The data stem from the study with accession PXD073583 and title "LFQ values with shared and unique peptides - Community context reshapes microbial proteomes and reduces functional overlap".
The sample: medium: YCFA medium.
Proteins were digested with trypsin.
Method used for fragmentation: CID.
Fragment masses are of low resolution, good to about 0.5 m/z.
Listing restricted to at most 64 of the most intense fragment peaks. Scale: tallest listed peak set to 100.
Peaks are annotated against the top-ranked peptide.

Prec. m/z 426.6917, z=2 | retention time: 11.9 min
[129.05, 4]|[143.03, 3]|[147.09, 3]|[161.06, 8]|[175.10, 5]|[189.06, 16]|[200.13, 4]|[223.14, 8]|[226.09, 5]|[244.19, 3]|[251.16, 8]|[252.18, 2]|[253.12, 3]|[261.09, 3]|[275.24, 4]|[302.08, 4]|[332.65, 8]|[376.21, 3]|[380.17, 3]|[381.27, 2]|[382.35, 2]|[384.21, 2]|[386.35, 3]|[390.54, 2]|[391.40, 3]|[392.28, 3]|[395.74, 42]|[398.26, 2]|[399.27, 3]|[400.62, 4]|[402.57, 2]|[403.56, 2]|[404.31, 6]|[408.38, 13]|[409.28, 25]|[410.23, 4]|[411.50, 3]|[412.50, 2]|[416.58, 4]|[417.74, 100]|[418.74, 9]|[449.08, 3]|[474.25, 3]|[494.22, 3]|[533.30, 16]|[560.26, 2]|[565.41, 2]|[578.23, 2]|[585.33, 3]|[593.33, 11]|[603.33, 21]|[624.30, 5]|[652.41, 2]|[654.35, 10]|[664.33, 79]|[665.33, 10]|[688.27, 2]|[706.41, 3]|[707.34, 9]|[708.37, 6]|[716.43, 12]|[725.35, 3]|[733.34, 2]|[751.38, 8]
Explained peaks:
147.09	y1
275.24	y2
404.31	y3
533.30	y4
664.33	y5
751.38	y6
189.06	b2
578.23	b5
706.41	b6
733.34	y6-H2O
302.08	b3-H2O
560.26	b5-H2O
688.27	b6-H2O
161.06	a2
417.74	precursor-H2O^2
665.33	y5 isotope
Peptide: TSMEEQK
How sure: 0.99
Mods: none; Error: -0.7 ppm; Share of listed intensity explained: 48%; Backbone bonds with an ion: 6 of 6; Protein: Alanine--tRNA ligase (alaS, A0A1M5ZIY5); Species: Butyrivibrio fibrisolvens; Precursor neutral mass: 851.369 Da